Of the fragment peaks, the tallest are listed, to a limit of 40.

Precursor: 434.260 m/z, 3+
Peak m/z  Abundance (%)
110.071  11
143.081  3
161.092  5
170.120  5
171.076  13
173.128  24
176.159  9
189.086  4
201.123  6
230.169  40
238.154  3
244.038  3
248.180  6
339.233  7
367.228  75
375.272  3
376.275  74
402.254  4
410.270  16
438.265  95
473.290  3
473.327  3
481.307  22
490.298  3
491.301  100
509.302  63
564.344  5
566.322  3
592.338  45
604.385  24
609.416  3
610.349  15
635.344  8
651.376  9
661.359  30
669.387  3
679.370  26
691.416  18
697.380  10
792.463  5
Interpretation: [TMT6plex]-HAATSLDK[TMT6plex]
Confidence: very strong, 99%
Molecular formula: C51[13C]8H99N13[15N]2O17; Monoisotopic mass: 1299.7552 Da; Intensity explained: 88%; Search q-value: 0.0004; Protein match: Acyl-CoA dehydrogenase/oxidase C-terminal domain-containing protein (NEMVEDRAFT_v1g97167, A7RXV6); Location: 20-27; Neutral mass: 1299.758 Da; Residues the ladder does not order: none
Peak labels: y2 = 491.301, b2 = 438.265, b1 = 367.228, y1 = 376.275, b3 = 509.302, b4-H2O = 592.338, intact tag = 230.169, b5-H2O = 679.370, y3 = 604.385, internal-SL-CO = 173.128, a3 = 481.307, y4 = 691.416, a2 = 410.270, b4 = 610.349, internal-TS-H2O = 171.076, imm(H) = 110.071, b5 = 697.380, a1 = 339.233, internal-SL = 201.123, internal-TS-CO = 161.092, y5 = 792.463, internal-TS = 189.086, internal-AA = 143.081, a5 = 669.387, y2-H2O = 473.290

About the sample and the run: This sample is of Nematostella vectensis origin. Conditions of this sample: material: decellularized mesoglea (extracellular matrix). The peptides come from proteins digested with trypsin. Spectra from Q Exactive.